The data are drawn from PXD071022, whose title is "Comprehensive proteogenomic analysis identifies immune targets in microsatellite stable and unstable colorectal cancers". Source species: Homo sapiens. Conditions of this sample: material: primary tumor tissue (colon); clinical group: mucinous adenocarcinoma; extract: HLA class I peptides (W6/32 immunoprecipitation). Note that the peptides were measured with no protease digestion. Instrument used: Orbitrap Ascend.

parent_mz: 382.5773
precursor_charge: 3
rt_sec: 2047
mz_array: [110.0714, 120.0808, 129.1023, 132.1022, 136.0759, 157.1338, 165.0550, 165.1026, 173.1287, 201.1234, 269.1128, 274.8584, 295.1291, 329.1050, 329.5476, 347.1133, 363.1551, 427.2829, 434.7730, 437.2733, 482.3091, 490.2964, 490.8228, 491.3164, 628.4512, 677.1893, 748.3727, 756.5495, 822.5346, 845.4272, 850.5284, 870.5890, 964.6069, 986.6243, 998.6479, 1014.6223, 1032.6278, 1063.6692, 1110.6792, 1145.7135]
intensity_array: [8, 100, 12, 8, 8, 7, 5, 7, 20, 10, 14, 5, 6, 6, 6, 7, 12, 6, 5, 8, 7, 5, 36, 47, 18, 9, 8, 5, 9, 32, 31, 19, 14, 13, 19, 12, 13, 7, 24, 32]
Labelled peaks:
y1: 132.1022
y5: 628.4512
y6: 756.5495
y7: 870.5890
y8: 998.6479
b8: 1014.6223
y7-17^2: 427.2829
y8-17^2: 491.3164
a8: 986.6243
p: 1145.7135
Imm-F: 120.0808
Assignment: FQNKKRVLL - very strong
Mods: none
Precursor error: +1.7 ppm
Intensity explained: 45%
Bond coverage: 5 of 8
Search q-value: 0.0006
Protein: Small ribosomal subunit protein uS17 (RPS11, P62280)
Protein's organism: Homo sapiens
Neutral mass: 1144.710 Da
Stretches of unproven order: K5-L8